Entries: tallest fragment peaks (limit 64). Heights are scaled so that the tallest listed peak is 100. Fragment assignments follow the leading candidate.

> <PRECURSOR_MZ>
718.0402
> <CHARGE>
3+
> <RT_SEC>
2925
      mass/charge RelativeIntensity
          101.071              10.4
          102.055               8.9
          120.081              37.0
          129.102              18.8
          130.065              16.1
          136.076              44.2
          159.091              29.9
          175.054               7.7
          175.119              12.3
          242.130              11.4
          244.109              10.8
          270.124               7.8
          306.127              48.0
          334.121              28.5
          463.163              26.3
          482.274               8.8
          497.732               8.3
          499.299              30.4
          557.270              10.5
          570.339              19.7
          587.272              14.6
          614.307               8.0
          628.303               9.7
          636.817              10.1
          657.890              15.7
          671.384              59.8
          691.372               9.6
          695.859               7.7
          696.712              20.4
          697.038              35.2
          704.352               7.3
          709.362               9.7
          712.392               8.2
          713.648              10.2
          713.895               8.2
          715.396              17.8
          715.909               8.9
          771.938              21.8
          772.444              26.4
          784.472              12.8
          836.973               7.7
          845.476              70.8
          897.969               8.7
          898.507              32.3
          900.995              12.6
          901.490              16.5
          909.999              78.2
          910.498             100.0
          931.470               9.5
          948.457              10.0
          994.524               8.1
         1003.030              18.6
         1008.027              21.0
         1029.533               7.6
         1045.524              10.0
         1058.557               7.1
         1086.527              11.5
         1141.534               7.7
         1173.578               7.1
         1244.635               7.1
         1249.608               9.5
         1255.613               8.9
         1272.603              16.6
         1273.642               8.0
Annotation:
m/z 175.119: y1
m/z 499.299: y4
m/z 570.339: y5
m/z 671.384: y6
m/z 784.472: y7
m/z 898.507: y8
m/z 657.890: y11++
m/z 715.396: y12++
m/z 771.938: y13++
m/z 845.476: y14++
m/z 909.999: y15++
m/z 1003.030: y16++
m/z 334.121: b2
m/z 463.163: b3
m/z 497.732: b7++
m/z 1141.534: b8
m/z 482.274: y4-NH3
m/z 836.973: y14-NH3++
m/z 900.995: y15-H2O++
m/z 901.490: y15-NH3++
m/z 994.524: y16-NH3++
m/z 270.124: b2-CH4SO
m/z 306.127: a2
m/z 696.712: parent-CH4SO+++
m/z 102.055: E immonium
m/z 120.081: F immonium
m/z 159.091: W immonium
m/z 772.444: y13++ isotope
m/z 910.498: y15++ isotope
Rank 1: M[Oxidation]WEFLDRFINITAPNIR [0.99]
PTMs: oxidation on M1
Elemental formula: C99H150N26O26S
Theoretical neutral mass: 2151.0935 Da
Error: +2.4 ppm
Explained intensity: 65%
Bond coverage: 14 of 16
From protein: Large ribosomal subunit protein uL5 (rplE, B2UQM3)
Location: 98-114
Taxon: Akkermansia muciniphila
Measured neutral mass: 2151.099 Da

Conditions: Taxon: Akkermansia muciniphila ATCC BAA-835. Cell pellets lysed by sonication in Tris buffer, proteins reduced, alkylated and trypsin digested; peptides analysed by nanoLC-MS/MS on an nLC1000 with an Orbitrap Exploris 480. The sample: strain: MucT (ATCC BAA-835); material: cells; medium: basal medium; treatment: vehicle control; time: 21 h. Protease: trypsin. Instrument and fragmentation method: Orbitrap Exploris 480, HCD.